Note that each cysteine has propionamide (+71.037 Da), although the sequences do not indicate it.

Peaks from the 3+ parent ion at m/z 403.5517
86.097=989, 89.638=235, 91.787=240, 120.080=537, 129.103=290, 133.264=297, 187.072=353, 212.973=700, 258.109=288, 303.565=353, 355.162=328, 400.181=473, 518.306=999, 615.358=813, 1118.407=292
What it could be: {"ADAAAPPPPFVR": "90%"}
Elemental formula: C56H85N15O15; Theoretical neutral mass: 1207.6350 Da; Precursor mass error: -1.4 ppm; Share of listed intensity explained: 48%; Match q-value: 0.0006; From protein: Dual specificity phosphatase 28 (DUSP28, A0AAA9SJS6); Residues: 10-21
Peak annotations:
120.080 → F immonium
187.072 → b2+
258.109 → b3+
400.181 → b5+
518.306 → y4+
615.358 → y5+

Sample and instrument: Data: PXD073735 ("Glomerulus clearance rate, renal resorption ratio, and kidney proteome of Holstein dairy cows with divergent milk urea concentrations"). The sample under study is from Bos taurus. Sample details: strain: German Holstein; material: kidney cortex and medulla; medium: total mixed ration, 15% crude protein. Protease used: trypsin. Instrument of acquisition: Q Exactive HF.